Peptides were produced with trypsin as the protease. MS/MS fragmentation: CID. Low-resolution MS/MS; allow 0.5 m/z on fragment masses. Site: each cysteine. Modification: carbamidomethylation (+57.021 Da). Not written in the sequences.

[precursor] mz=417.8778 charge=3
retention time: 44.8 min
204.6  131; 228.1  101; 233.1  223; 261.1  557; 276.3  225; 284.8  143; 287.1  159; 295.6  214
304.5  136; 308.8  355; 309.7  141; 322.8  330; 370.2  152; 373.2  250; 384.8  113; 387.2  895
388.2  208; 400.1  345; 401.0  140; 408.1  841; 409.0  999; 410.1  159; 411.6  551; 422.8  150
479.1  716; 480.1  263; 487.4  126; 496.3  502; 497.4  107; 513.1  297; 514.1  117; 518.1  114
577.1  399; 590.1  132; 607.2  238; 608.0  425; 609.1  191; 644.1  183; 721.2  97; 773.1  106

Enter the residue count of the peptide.
It contains 11 residues.

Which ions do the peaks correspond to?
y3 = 261.1; y4 = 408.1; y4^2 = 204.6; y5 = 479.1; y6^2 = 304.5; y7^2 = 370.2; b3 = 400.1; b4 = 513.1; b5 = 644.1; b5^2 = 322.8; b6^2 = 387.2; b7^2 = 422.8; b8^2 = 496.3; y6-18^2 = 295.6; y7-18 = 721.2; y5 isotope = 480.1; b4 isotope = 514.1

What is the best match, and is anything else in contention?
1. YHVLMEAFGGK (99%)

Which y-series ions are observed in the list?
y3, y4, y5, y6 and y7.

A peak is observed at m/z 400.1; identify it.
Peak at m/z 400.1, assigned b3: the first 3 residues (YHV), charge 1+.

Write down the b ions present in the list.
b3, b4, b5, b6, b7 and b8.

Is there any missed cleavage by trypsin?
No, none.